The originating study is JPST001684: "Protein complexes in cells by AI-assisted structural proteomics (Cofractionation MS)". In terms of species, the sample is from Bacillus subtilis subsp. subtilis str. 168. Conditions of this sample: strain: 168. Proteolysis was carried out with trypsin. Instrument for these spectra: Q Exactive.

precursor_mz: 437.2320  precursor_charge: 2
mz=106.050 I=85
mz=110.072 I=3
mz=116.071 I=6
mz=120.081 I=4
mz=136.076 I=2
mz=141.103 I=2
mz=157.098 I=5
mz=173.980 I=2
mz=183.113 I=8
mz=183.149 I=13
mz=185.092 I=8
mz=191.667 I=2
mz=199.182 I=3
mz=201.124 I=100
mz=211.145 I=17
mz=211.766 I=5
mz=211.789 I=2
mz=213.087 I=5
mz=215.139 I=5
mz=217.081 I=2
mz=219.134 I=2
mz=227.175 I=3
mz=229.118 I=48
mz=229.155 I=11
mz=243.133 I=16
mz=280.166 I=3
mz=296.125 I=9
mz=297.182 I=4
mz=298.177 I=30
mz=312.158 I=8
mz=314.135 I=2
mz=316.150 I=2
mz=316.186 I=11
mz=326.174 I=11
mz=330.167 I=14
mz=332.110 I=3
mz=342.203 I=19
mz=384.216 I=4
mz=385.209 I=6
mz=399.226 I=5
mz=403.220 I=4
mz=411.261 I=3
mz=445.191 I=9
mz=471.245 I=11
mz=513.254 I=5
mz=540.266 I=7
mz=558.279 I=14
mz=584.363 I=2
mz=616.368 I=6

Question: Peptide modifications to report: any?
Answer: No, none to report.

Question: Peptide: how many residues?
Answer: 8 residues.

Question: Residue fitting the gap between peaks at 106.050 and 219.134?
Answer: It works out to 113.084, which fits leucine or isoleucine (L/I) (residue mass 113.084).

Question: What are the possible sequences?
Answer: DLIESPLS - 99%

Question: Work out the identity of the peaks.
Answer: 201.124 a2, 106.050 y1, 229.118 b2, 298.177 y3-H2O, 342.203 b3, 211.145 PL internal, 243.133 IE internal, 330.167 IES internal, 558.279 b5, 183.149 PL-CO internal, 316.186 y3, 471.245 b4, 296.125 ESP-H2O internal, 312.158 IES-H2O internal, 185.092 SP internal, 540.266 b5-H2O, 385.209 y4-H2O, 157.098 SP-CO internal, 215.139 IE-CO internal, 403.220 y4, 227.175 LI internal, 199.182 LI-CO internal, 217.081 ES internal, 314.135 ESP internal, 219.134 y2